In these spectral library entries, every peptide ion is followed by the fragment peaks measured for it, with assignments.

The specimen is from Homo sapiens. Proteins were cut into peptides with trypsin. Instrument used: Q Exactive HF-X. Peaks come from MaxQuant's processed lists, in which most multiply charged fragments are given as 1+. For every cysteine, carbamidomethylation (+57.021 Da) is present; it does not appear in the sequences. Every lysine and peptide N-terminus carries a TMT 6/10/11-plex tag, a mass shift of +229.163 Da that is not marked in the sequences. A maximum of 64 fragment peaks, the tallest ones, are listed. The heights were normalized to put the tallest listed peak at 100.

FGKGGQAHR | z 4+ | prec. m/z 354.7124
* 101.071:3 [immonium Q]
* 102.055:1
* 110.071:13 [immonium H]
* 112.087:3 [immonium R-NH3]
* 115.050:1 [int GG]
* 116.071:1
* 120.081:4 [immonium F]
* 133.086:7
* 156.077:2
* 156.593:6 [y2++]
* 157.126:10
* 158.093:3 [y1-NH3]
* 175.119:21 [y1]
* 175.126:3
* 177.112:1
* 192.111:2 [y3++]
* 209.104:3 [int AH]
* 216.012:2
* 230.171:28 [intact tag]
* 247.628:4 [y4-NH3++]
* 252.146:2
* 266.999:3
* 267.134:2
* 268.979:7
* 277.142:2
* 285.010:100
* 295.152:2 [y2-NH3]
* 303.021:5
* 312.179:12 [y2]
* 320.136:1
* 330.271:2
* 339.039:2
* 349.245:2 [a1]
* 366.189:1 [y3-NH3]
* 373.081:3
* 377.239:13 [b1]
* 383.216:11 [y3]
* 393.200:2
* 415.288:1 [int GK]
* 434.261:4 [b2]
* 451.288:2
* 494.249:6 [y4-NH3]
* 511.274:1 [y4]
* 551.270:3 [y5-NH3]
* 608.292:1 [y6-NH3]
* 720.446:1
* 763.525:14 [a3]
* 765.463:1
* 768.472:1
* 791.520:20 [b3]
* 820.547:7 [a4]
* 841.529:1
* 848.541:17 [b4]
* 861.573:2
* 877.568:15 [a5]
* 905.563:20 [b5]
* 922.590:13
* 998.653:4
* 1005.626:6 [a6]
* 1022.571:1 [y8-NH3]
* 1033.623:3 [b6]
* 1039.599:2 [y8]
* 1059.638:1
* 1398.803:1
Confidence: near certain

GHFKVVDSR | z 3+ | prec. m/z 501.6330
* 100.112:4
* 110.072:25 [immonium H]
* 112.087:8 [immonium R-NH3]
* 115.087:5
* 116.071:4
* 120.081:5 [immonium F]
* 136.076:10
* 155.126:6
* 156.124:5
* 158.093:11 [y1-NH3]
* 158.130:4
* 158.137:4
* 173.150:7
* 175.119:36 [y1]
* 176.160:5
* 186.153:6
* 188.160:6
* 198.632:5
* 212.629:6 [b2++]
* 214.732:4
* 230.171:94 [intact tag]
* 245.125:7 [y2-NH3]
* 248.181:12
* 262.152:100 [y2]
* 287.197:9
* 313.245:5
* 330.271:4
* 376.277:9
* 396.256:4 [a2]
* 424.251:10 [b2]
* 444.301:5
* 469.791:10
* 543.325:5 [a3]
* 559.435:5
* 688.477:10
* 702.456:8
* 716.472:21
* 771.510:10
* 787.546:7
* 815.542:9
* 848.995:4
* 900.569:9
* 917.595:7
* 928.580:19 [b4]
* 929.659:6
* 1027.647:9 [b5]
* 1035.568:3
* 1083.616:5
* 1086.625:11
* 1126.718:3 [b6]
* 1190.687:9
* 1241.744:31 [b7]
* 1269.853:4
* 1345.766:16
* 1345.849:5
* 1348.772:8
* 1497.975:7
* 1502.889:18 [prec]
* 1502.977:6
* 1525.972:9
* 1690.963:7
* 1832.075:4
* 1847.087:17
* 1850.102:17
Confidence: near certain

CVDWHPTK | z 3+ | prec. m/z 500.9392
* 110.072:40 [immonium H]
* 112.087:2
* 116.071:2
* 133.043:3 [immonium C(cam)]
* 155.118:2
* 158.093:4
* 159.092:7 [immonium W]
* 173.150:2
* 175.119:22
* 183.113:2
* 183.150:6
* 186.153:2
* 188.160:3
* 211.145:2
* 214.797:4
* 222.103:6
* 224.119:3
* 229.101:2
* 230.171:41 [intact tag]
* 234.103:4
* 246.128:32
* 248.181:4
* 257.162:5
* 274.123:15
* 274.188:40
* 284.125:2
* 307.120:2
* 315.260:9
* 324.146:5
* 329.229:3
* 343.255:17
* 345.160:11
* 362.207:2 [a1]
* 376.277:22 [y1]
* 390.202:8 [b1]
* 442.324:11
* 447.314:17
* 477.325:17 [y2]
* 487.307:4
* 489.271:3 [b2]
* 541.281:2
* 558.309:5
* 560.398:7
* 574.378:35 [y3]
* 604.298:49 [b3]
* 657.383:3
* 657.451:21
* 658.380:5
* 698.449:3
* 699.452:6
* 725.441:2
* 726.445:9
* 727.447:17
* 728.489:4
* 762.383:6 [a4]
* 771.465:4
* 790.378:7 [b4]
* 842.500:6
* 843.500:20
* 845.507:19
* 899.441:4
* 1000.627:100
* 1028.653:2
* 1085.676:3
Confidence: near certain